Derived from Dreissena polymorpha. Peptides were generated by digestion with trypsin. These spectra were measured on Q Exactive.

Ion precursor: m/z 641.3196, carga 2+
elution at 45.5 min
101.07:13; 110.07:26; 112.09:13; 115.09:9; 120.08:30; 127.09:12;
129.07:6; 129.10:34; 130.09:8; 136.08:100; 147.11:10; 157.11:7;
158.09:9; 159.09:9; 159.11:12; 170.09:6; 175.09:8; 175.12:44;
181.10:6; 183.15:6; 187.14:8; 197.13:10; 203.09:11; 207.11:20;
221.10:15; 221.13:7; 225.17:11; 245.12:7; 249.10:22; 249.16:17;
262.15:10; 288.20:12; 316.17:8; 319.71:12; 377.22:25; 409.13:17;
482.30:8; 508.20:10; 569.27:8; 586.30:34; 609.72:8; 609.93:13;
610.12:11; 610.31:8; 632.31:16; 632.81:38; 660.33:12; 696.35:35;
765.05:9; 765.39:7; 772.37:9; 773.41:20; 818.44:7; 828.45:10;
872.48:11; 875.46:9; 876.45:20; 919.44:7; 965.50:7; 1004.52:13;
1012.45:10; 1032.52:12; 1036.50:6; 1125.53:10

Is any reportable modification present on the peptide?
No modification to report.

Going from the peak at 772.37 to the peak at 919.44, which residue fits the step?
A difference of 147.07 is observed; it matches phenylalanine (F), residue mass 147.07.

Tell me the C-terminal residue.
Arginine, i.e. R.

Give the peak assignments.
[(112.09, "immonium R-17"), (120.08, "immonium F"), (157.11, "y1-18"), (158.09, "y1-17"), (159.09, "immonium W"), (175.12, "y1"), (245.12, "y2-17"), (262.15, "y2"), (569.27, "b6-17"), (586.30, "b6"), (632.31, "prec-18^2"), (632.81, "prec-17^2"), (696.35, "y5"), (772.37, "b7"), (919.44, "b8"), (1012.45, "y9"), (1125.53, "y10")]

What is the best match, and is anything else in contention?
RLSGGDWFTSR
Conf.: secure, 99%

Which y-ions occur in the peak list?
y1, y2, y5, y9 and y10.

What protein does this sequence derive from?
Phosphatase PP2A regulatory subunit A/Splicing factor 3B subunit 1-like HEAT repeat domain-containing protein (DPMN_058194, A0A9D4C1Q3), residues 176 to 186.

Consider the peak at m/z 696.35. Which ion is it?
The ion y5 gives the peak at m/z 696.35; it corresponds to the last 5 residues (WFTSR), charge 1+.